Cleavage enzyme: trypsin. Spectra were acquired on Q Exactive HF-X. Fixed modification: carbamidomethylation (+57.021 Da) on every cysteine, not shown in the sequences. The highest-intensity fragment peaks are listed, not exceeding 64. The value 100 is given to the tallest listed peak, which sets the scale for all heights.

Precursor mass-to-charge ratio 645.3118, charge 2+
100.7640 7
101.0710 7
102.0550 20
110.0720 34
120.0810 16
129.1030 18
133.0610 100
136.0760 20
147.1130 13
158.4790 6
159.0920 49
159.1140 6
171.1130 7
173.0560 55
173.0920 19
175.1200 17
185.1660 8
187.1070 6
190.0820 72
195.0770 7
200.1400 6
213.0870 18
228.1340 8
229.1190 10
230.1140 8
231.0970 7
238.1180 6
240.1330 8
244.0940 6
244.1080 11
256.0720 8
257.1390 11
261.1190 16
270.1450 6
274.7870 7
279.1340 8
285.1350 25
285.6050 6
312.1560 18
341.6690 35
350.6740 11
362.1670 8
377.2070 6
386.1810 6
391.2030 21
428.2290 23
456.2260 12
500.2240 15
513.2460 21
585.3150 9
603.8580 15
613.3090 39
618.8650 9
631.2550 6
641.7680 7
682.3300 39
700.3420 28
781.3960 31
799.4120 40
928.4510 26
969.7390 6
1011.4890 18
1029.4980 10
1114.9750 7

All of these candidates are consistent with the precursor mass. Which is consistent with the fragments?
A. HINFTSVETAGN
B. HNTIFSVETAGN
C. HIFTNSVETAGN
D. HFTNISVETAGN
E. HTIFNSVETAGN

Pick D, HFTNISVETAGN.

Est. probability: 0.99
Peak identities:
133.0610 → y1
190.0820 → y2
261.1190 → y3
362.1670 → y4
285.1350 → b2
386.1810 → b3
500.2240 → b4
613.3090 → b5
700.3420 → b6
350.6740 → b6^2+
799.4120 → b7
928.4510 → b8
1029.4980 → b9
173.0560 → y2-17
244.0940 → y3-17
682.3300 → b6-18
341.6690 → b6-18^2+
781.3960 → b7-18
391.2030 → b7-18^2+
1011.4890 → b9-18
257.1390 → a2
585.3150 → a5
159.1140 → internal SV-28
173.0920 → internal TA
187.1070 → internal SV
200.1400 → internal NI-28
213.0870 → internal ET-18
228.1340 → internal NI
229.1190 → internal VE
230.1140 → internal TAG
231.0970 → internal ET
102.0550 → immonium E
110.0720 → immonium H
120.0810 → immonium F